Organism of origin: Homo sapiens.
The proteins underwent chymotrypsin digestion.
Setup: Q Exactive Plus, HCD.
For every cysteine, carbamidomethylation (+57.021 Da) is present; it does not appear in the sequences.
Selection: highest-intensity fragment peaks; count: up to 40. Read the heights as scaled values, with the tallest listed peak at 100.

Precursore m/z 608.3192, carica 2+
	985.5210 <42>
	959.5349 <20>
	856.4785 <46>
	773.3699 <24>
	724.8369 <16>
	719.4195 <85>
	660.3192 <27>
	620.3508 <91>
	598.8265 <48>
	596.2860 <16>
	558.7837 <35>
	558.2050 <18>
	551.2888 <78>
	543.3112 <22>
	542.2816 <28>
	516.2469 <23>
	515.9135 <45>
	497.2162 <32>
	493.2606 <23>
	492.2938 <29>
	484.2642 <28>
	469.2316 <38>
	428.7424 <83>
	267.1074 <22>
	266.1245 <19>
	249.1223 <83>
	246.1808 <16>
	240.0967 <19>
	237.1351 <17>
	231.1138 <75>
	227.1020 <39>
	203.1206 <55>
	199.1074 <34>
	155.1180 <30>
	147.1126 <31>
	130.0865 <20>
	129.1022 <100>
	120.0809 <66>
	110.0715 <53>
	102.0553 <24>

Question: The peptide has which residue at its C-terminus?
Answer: The residue is phenylalanine (F).

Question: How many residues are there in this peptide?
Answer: 10 amino acid residues.

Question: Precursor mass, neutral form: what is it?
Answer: The neutral mass is 1214.624 Da, from (m/z − 1.00728) × 2.

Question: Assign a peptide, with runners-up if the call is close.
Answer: VMEHVQGRIF
Est. probability: 99%

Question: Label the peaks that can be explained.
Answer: Imm-E (102.0553), Imm-H (110.0715), Imm-F (120.0809), a2 (203.1206), b2 (231.1138), internal HV (237.1351), internal EH (267.1074), y7^2 (428.7424), b8^2 (469.2316), y4 (492.2938), y8^2 (493.2606), b4 (497.2162), y9^2 (558.7837), b5 (596.2860), y5 (620.3508), y6 (719.4195), y7 (856.4785), y8 (985.5210)

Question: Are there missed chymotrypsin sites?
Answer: Missed sites: 0.

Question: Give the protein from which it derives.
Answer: Acyl-CoA dehydrogenase family member 11 (ACAD11, Q709F0), residues 120 to 129.